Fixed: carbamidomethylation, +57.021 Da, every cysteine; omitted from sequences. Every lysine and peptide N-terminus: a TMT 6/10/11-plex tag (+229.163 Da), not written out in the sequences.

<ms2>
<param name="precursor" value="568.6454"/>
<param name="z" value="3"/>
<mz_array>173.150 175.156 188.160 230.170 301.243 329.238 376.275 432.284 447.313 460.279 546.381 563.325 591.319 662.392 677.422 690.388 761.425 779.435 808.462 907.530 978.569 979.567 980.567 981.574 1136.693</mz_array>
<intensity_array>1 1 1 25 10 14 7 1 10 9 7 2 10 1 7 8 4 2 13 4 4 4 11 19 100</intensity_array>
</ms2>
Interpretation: QMSIHMEELK (0.60); or another sequence or form (0.40)
Precursor neutral mass: 1702.914 Da
Peak labels: y1 376.28 | whole tag 230.17

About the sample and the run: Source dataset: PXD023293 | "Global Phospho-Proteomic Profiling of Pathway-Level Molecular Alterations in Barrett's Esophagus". The sample was obtained from Homo sapiens. The sample: material: esophageal biopsy; multiplexed: Barrett's esophagus, paired adjacent normal and non-Barrett's control biopsies. Protein cleavage by trypsin. Acquisition instrument: Q Exactive HF-X. Fragment peaks have been charge-reduced to 1+ wherever their charge could be determined.